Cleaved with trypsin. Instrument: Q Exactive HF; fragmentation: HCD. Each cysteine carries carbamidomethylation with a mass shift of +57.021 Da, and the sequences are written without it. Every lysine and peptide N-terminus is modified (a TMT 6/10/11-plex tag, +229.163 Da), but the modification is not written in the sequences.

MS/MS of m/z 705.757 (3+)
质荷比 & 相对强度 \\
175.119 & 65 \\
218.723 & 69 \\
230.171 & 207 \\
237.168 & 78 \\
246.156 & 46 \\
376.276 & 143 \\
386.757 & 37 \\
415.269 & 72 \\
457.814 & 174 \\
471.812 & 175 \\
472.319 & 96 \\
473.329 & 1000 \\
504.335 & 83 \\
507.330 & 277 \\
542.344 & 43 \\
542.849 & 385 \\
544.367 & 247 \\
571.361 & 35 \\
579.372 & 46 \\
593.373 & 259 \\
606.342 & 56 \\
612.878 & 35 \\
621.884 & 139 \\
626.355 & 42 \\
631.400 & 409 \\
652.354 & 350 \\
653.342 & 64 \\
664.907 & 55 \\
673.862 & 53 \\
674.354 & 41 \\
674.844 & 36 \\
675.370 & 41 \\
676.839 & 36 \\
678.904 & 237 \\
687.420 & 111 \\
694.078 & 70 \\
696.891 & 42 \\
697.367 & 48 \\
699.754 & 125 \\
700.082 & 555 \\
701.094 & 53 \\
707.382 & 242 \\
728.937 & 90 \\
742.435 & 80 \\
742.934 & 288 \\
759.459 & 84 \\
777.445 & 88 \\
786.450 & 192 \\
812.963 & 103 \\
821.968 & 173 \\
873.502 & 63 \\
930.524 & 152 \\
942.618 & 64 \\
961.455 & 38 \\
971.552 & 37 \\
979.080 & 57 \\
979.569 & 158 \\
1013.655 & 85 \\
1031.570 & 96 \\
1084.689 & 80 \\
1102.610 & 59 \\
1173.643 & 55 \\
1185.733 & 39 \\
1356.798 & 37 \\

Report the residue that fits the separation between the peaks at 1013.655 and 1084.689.
For a gap of 71.034, the match is alanine (A), with residue mass 71.037.

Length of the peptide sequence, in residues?
15 amino acid residues.

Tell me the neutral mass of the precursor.
The value is 2114.249 Da, the product of (m/z − 1.00728) and 3.

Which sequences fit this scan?
1. KGQGIAATGNQSAPK - 99%

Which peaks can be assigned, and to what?
230.171 is tag ion | 237.168 is y2 2+ | 376.276 is y1 | 386.757 is b3 2+ | 415.269 is b4 2+ | 471.812 is b5 2+ | 473.329 is y2 | 507.330 is b6 2+ | 542.849 is b7 2+ | 544.367 is y3 | 593.373 is b8 2+ | 612.878 is b9-H2O 2+ | 621.884 is b9 2+ | 631.400 is y4 | 678.904 is b10 2+ | 699.754 is precursor-H2O 3+ | 700.082 is precursor-NH3 3+ | 742.435 is y5-NH3 | 742.934 is b11 2+ | 759.459 is y5 | 777.445 is b12-H2O 2+ | 786.450 is b12 2+ | 812.963 is b13-H2O 2+ | 821.968 is b13 2+ | 873.502 is y6 | 930.524 is y7 | 942.618 is b5 | 1013.655 is b6 | 1031.570 is y8 | 1084.689 is b7 | 1102.610 is y9 | 1173.643 is y10 | 1185.733 is b8 | 1356.798 is b10

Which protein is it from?
peptidylprolyl isomerase (Fkbp15, A0A8I6A7U0), residues 49 to 63.